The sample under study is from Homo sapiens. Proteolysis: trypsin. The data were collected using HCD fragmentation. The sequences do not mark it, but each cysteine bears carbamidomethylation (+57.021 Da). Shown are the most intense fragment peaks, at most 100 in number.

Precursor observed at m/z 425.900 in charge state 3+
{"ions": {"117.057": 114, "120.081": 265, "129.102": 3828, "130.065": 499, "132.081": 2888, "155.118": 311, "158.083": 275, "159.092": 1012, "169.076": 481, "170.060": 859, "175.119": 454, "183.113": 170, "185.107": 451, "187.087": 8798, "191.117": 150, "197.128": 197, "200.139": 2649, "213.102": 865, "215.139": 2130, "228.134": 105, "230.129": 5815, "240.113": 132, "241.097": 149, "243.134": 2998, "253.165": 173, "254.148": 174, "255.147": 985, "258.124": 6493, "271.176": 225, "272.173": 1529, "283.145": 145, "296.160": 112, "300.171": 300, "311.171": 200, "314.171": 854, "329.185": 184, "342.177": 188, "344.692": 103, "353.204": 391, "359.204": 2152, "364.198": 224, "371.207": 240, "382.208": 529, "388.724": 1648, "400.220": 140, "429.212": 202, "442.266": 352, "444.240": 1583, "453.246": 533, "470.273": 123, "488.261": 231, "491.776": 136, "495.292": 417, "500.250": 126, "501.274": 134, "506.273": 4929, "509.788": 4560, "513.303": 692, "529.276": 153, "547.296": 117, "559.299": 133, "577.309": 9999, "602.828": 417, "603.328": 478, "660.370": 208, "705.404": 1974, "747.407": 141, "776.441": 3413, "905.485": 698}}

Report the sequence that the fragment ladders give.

Taking the precursor at m/z 425.900 with its charge of 3+, we get a neutral mass of 1274.678 Da.

From a start of water plus a proton (19.018), the y ions read from the C-terminal end:
y1 175.119: +156.101 = R
y2 272.173: +97.054 = P
y3 359.204: +87.031 = S
y4 506.273: +147.069 = F
y5 577.309: +71.036 = A
y6 705.404: +128.095 = K
y7 776.441: +71.037 = A
y8 905.485: +129.044 = E
How far from the last y ion to MH+? 370.20 = a gap (residues unknown)

From the N-terminus, the b series, with one proton (1.007) as its origin:
b2 258.124: +257.117 = a gap consistent with A + W, or E + Q
b3 371.207: +113.083 = L/I
b4 500.250: +129.043 = E

So far the sequence reads [257.117 Da]LEAKAFSPR, with masses in place of the unread parts. L = Leu or Ile.

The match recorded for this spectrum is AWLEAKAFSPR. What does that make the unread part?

257.117: AW, 257.116 by calculation
Whole peptide: calculated 1274.677 Da, measured 1274.678.

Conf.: firm
Explained peaks: F immonium (120.081), W immonium (159.092), y1+ (175.119), int AK (200.139), int LE-CO (215.139), a2+ (230.129), b2-H2O+ (240.113), int LE (243.134), y2-NH3+ (255.147), b2+ (258.124), int AKA (271.176), y2+ (272.173), int LEA-H2O (296.160), int WL (300.171), int LEA (314.171), y3-NH3+ (342.177), y6-NH3++ (344.692), y6++ (353.204), y3+ (359.204), b3+ (371.207), y7++ (388.724), int EAKA (400.220), int WLE (429.212), int LEAK (442.266), y8-H2O++ (444.240), y8++ (453.246), y4-H2O+ (488.261), b4+ (500.250), y9-NH3++ (501.274), y4+ (506.273), y9++ (509.788), y5-H2O+ (559.299), y5+ (577.309), y10++ (602.828), y10++ M+1 (603.328), y6+ (705.404), y7+ (776.441), y8+ (905.485)